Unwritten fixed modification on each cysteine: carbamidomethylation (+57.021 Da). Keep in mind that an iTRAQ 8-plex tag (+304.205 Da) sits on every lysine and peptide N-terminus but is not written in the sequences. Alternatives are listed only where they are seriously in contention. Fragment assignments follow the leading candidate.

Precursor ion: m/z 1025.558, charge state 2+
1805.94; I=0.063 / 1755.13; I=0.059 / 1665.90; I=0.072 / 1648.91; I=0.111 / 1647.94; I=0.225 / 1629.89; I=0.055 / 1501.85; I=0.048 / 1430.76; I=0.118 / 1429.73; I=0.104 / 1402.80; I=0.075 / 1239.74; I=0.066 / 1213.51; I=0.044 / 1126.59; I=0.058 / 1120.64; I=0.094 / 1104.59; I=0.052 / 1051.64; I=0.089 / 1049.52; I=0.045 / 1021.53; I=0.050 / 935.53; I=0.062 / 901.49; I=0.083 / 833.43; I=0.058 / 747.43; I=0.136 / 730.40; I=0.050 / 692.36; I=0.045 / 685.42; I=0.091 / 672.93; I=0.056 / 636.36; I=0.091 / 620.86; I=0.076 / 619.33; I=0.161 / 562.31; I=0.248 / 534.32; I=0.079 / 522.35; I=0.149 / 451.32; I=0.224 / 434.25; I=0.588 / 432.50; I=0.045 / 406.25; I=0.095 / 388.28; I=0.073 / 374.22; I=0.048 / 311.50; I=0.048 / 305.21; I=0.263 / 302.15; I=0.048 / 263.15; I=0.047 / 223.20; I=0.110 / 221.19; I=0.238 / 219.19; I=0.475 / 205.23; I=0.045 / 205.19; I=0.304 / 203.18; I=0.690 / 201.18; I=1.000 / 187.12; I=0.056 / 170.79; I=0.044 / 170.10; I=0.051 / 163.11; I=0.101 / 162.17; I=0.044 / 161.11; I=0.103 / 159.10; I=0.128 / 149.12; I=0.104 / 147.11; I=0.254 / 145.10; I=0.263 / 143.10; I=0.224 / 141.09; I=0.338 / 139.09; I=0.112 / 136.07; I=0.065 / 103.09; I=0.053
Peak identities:
ion	m/z
imm(Y)	136.07
cleaved tag	305.21
a1	406.25
b1	434.25
y1	451.32
y2	522.35
a2	534.32
b2	562.31
b3	619.33
y3	685.42
y5-H3PO4	901.49
b4	1051.64
b5-H3PO4	1120.64
b7-H3PO4	1430.76
Leading candidate: EQGKS(+79.97)FYAK
Certainty: 0.99
Modifications: phosphorylation on S5 | Elemental formula: C69[13C]21H145N21[15N]3O27P | Calculated mass: 2049.1064 Da | Bond coverage: 7 of 8 | Residues the ladder does not order: S5-F6

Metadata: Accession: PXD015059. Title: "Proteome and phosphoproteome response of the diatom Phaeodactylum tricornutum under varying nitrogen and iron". Organism(s): Phaeodactylum tricornutum. Sample details: material: cells; fraction: fraction 4. Instrument | LTQ Orbitrap Velos.